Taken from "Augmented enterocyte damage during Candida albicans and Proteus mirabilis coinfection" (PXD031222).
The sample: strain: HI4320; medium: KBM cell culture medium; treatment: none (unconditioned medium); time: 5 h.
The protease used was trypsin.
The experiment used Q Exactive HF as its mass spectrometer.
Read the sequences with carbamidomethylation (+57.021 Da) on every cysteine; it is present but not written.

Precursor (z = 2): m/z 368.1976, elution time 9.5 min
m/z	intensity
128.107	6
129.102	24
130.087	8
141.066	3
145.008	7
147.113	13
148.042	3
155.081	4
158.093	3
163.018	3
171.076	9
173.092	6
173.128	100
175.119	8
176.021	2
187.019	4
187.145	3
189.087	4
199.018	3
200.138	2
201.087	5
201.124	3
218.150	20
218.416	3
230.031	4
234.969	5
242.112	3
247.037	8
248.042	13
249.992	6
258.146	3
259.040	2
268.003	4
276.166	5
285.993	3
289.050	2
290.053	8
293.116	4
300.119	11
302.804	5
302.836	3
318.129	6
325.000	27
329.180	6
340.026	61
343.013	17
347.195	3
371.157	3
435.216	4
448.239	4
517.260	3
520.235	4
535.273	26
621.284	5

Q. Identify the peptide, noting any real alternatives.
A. SLSTEAK
Chance of being right: 99%
Runners-up: none

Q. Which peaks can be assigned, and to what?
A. [(129.102, "y1-H2O"), (130.087, "y1-NH3"), (147.113, "y1"), (173.128, "a2"), (200.138, "y2-H2O"), (201.124, "b2"), (218.150, "y2"), (300.119, "STE-H2O internal"), (318.129, "STE internal"), (329.180, "y3-H2O"), (347.195, "y3"), (448.239, "y4"), (517.260, "y5-H2O"), (535.273, "y5")]

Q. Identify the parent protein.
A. Small ribosomal subunit protein uS15 (rpsO, B4F2C2, Proteus mirabilis), residues 2 to 8.

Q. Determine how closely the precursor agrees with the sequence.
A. The error is -0.5 ppm relative to the theoretical m/z of 368.1978.